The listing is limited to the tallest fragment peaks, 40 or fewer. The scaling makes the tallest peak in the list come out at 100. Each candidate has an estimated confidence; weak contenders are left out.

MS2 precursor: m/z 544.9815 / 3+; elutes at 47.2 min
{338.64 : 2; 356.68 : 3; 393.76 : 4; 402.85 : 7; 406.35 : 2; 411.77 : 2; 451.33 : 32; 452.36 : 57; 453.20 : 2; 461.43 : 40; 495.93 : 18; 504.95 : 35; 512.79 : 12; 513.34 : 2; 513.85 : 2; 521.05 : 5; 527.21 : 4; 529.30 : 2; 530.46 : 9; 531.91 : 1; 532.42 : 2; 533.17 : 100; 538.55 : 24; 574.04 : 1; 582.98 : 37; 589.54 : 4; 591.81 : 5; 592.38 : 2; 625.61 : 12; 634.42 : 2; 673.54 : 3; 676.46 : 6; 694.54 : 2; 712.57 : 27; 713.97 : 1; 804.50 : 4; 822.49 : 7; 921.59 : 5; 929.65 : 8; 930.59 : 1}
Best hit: [TMTpro]-TEVSTVSSSK[TMTpro] 99%
Intensity explained: 63% | Bonds covered: 6 of 9 | Order not shown by the fragments: T1-V3, S4-T5
Peak labels:
{338.64 : 2 [unknown]; 356.68 : 3 [unknown]; 393.76 : 4 [unknown]; 402.85 : 7 [b5-H2O(2+)]; 406.35 : 2 [unknown]; 411.77 : 2 [unknown]; 451.33 : 32 [y1]; 452.36 : 57 [b6-H2O(2+)]; 453.20 : 2 [unknown]; 461.43 : 40 [b6(2+)]; 495.93 : 18 [b7-H2O(2+)]; 504.95 : 35 [b7(2+)]; 512.79 : 12 [unknown]; 513.34 : 2 [unknown]; 513.85 : 2 [unknown]; 521.05 : 5 [unknown]; 527.21 : 4 [unknown]; 529.30 : 2 [unknown]; 530.46 : 9 [unknown]; 531.91 : 1 [unknown]; 532.42 : 2 [unknown]; 533.17 : 100 [unknown]; 538.55 : 24 [y2]; 574.04 : 1 [unknown]; 582.98 : 37 [b9-H2O(2+)]; 589.54 : 4 [unknown]; 591.81 : 5 [unknown]; 592.38 : 2 [unknown]; 625.61 : 12 [y3]; 634.42 : 2 [b3]; 673.54 : 3 [unknown]; 676.46 : 6 [unknown]; 694.54 : 2 [y4-H2O]; 712.57 : 27 [y4]; 713.97 : 1 [unknown]; 804.50 : 4 [b5-H2O]; 822.49 : 7 [b5]; 921.59 : 5 [b6]; 929.65 : 8 [unknown]; 930.59 : 1 [unknown]}

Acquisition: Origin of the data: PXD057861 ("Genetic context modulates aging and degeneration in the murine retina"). The sample was prepared from Mus musculus. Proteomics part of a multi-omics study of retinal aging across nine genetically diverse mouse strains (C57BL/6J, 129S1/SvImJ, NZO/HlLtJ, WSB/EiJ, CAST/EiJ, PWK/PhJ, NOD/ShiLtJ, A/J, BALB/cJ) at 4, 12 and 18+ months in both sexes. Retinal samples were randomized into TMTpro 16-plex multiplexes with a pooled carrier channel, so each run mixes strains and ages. Conditions of this sample: material: retina; mixed conditions: nine mouse strains at 4, 12 and 18 months, both sexes, plus pooled carrier channel. The digest was prepared with trypsin. Mass spectrometer Orbitrap Eclipse, fragmentation CID. Low-resolution MS/MS; allow 0.5 m/z on fragment masses.